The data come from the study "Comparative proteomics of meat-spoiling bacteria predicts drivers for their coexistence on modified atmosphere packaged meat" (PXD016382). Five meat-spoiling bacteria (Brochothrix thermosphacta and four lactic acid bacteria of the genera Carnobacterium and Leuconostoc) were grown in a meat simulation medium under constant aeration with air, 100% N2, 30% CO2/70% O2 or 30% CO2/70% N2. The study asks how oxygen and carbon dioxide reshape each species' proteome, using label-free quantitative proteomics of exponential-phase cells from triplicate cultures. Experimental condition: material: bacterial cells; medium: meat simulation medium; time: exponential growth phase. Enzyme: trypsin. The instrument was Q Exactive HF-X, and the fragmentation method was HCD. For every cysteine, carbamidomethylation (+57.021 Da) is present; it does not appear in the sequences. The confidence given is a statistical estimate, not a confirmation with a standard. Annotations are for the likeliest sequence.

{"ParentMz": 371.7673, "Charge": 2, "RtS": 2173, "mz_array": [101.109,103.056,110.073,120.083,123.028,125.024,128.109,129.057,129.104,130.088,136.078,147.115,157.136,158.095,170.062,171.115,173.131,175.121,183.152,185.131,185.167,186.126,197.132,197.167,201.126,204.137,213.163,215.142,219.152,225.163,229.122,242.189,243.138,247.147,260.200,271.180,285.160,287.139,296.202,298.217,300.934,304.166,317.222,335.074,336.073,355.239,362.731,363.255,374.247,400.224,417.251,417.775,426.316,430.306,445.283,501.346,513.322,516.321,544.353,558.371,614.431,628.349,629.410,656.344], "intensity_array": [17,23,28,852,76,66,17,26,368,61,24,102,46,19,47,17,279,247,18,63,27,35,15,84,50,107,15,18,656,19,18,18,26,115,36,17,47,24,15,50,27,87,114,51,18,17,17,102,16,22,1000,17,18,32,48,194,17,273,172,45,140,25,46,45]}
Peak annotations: y1 +K 147.115, y2 +G 204.137, y3 +L 317.222, y4 +I 430.306, y5 +A 501.346, y6 +I 614.431, b2 +KI 242.189, b4 +AI 426.316, y1-H2O 129.104, y1-NH3 130.088, y2-H2O 186.126, b2-NH3 225.163, b3-NH3 296.202, a1 101.109, parent-NH3(2+) 363.255
Sequence: KIAILGK - 0.85
Elemental formula: C35H67N9O8
Error: +11.8 ppm
Measured neutral mass: 741.520 Da